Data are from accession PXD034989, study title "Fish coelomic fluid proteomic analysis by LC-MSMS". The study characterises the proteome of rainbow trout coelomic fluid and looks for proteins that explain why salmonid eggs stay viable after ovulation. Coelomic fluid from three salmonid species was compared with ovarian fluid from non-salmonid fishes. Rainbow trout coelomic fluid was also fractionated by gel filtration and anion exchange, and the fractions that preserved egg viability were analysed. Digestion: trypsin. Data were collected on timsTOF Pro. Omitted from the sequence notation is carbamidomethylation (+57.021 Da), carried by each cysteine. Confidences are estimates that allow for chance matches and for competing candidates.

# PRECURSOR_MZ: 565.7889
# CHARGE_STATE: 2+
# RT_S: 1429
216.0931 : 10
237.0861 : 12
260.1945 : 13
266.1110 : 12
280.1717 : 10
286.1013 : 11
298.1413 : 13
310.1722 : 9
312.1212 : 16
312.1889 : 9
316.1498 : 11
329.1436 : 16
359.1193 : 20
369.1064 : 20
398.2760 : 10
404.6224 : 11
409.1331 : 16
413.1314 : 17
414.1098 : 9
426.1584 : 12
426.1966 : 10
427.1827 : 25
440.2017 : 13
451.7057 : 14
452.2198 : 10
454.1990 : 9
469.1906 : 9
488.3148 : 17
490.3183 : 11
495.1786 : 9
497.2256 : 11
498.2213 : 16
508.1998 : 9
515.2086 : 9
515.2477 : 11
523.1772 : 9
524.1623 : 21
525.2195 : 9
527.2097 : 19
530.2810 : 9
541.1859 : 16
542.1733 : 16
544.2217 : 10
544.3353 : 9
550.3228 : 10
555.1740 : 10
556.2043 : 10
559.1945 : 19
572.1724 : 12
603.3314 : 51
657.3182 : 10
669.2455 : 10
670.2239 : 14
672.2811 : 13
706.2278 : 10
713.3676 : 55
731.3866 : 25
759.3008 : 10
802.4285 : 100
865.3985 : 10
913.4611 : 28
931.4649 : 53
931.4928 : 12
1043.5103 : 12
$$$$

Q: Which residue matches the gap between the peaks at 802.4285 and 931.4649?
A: The spacing comes out at 129.0364. That corresponds to glutamate (E), residue mass 129.0426.

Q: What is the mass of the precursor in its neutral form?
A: Take the m/z, subtract 1.00728, multiply what remains by 2, and you get 1129.563 Da.

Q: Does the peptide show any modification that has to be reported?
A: No.

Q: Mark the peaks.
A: 260.1945 = y2, 312.1212 = b3-NH3, 329.1436 = b3, 359.1193 = int. QDD, 488.3148 = y4, 603.3314 = y5, 713.3676 = y6-H2O, 731.3866 = y6, 802.4285 = y7, 913.4611 = y8-H2O, 931.4649 = y8

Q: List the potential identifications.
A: AQEAQDDLLK (99%)